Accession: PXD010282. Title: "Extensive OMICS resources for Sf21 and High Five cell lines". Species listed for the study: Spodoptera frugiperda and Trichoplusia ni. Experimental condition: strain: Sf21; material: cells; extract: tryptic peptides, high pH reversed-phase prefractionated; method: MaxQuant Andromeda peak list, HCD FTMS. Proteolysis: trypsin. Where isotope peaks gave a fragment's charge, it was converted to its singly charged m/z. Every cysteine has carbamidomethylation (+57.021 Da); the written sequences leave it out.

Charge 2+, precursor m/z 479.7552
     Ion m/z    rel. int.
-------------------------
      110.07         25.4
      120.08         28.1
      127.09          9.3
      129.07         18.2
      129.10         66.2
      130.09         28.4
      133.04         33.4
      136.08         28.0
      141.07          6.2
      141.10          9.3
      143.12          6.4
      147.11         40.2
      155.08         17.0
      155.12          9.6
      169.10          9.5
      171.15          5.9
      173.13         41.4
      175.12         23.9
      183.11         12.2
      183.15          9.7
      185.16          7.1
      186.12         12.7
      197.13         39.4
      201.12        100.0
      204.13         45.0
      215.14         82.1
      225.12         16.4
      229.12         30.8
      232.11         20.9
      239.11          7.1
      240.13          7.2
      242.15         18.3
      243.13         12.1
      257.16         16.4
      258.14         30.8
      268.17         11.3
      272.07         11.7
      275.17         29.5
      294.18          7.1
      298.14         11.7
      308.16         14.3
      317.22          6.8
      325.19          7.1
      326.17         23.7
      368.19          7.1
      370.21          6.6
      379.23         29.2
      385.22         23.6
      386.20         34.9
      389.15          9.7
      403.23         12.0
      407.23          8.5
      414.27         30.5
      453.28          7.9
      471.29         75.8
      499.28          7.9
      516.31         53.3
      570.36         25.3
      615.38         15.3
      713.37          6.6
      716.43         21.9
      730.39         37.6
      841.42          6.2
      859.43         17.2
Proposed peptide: VECVGPLGK (firm, 99%)
PTMs: only the fixed ones
Molecular formula: C41H71N11O13S
Calculated mass: 957.4954 Da
Matched intensity: 41%
Bonds covered: 8 of 8
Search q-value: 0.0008
Precursor neutral mass: 957.496 Da
Annotation: 129.10: y1-H2O, 130.09: y1-NH3, 133.04: Imm-C(cam), 147.11: y1, 186.12: y2-H2O, 201.12: a2, 204.13: y2, 229.12: b2, 268.17: internal GPL, 317.22: y3, 325.19: internal GPLG, 389.15: b3, 414.27: y4, 471.29: y5, 570.36: y6, 713.37: y7-NH3, 730.39: y7, 841.42: y8-H2O, 859.43: y8